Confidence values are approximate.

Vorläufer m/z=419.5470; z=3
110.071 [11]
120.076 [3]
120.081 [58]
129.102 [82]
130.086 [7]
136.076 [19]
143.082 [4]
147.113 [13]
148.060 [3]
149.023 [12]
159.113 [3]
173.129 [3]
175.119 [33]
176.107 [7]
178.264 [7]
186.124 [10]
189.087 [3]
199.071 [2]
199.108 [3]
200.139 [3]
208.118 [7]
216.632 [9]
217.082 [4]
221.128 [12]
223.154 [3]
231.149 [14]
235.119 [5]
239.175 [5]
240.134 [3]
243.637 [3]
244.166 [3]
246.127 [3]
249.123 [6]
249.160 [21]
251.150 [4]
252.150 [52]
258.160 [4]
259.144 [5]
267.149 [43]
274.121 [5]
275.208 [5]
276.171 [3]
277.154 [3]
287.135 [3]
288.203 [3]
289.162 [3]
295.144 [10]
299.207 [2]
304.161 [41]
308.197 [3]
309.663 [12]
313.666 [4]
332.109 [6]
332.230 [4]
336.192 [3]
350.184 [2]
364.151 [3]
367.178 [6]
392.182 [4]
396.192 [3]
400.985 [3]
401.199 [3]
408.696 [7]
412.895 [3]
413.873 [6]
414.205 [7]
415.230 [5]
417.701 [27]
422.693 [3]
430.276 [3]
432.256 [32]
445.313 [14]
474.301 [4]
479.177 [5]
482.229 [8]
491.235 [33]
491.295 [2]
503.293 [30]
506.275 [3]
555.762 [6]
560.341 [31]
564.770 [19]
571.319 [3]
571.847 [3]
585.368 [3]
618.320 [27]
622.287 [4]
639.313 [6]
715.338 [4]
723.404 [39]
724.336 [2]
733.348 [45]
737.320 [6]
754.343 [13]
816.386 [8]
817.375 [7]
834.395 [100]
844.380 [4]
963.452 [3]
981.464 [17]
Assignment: KFFTDDAKER
Est. probability: 99%
Runners-up: none found
Mods: none | Molecular formula: C56H85N15O18 | Cleavages seen: 9 of 9 | From protein: Uncharacterized protein YBR225W (YBR225W, P38321) | Residues: 498-507 | Taxon: Saccharomyces cerevisiae | Observed mass: 1255.619 Da
Annotated peaks:
120.081: F immonium
175.119: y1
189.087: internal TD-CO
199.071: internal TD-H2O
200.139: internal AK
208.118: y3-NH3 2+
216.632: y3 2+
217.082: internal TD
221.128: internal FT-CO
243.637: y4-NH3 2+
249.123: internal FT
252.150: y4 2+
258.160: b2-H2O
259.144: b2-NH3
267.149: internal FF-CO
276.171: b2
287.135: y2-NH3
295.144: internal FF
304.161: y2
309.663: y5 2+
332.109: internal TDD
364.151: internal FTD
367.178: y6 2+
396.192: internal FFT
408.696: y7-H2O 2+
413.873: p-NH3 3+
414.205: p-NH3 3+ iso1
415.230: y3-NH3
417.701: y7 2+
432.256: y3
479.177: internal FTDD
482.229: y8-H2O 2+
491.235: y8 2+
503.293: y4
506.275: b4-H2O
555.762: y9-H2O 2+
564.770: y9 2+
618.320: y5
622.287: b5-NH3
639.313: b5
715.338: y6-H2O
733.348: y6
737.320: b6-NH3
754.343: b6
816.386: y7-H2O
817.375: y7-NH3
834.395: y7
963.452: y8-H2O
981.464: y8

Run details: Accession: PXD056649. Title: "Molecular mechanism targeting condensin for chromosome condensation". Species sampled: Saccharomyces cerevisiae. Sample conditions: material: recombinant full-length Sgo1 with condensin holo-complex; treatment: BS3 crosslinking; extract: gel band, GluC then trypsin digest. The protein sample was treated with trypsin for digestion. The instrument was Orbitrap Fusion Lumos.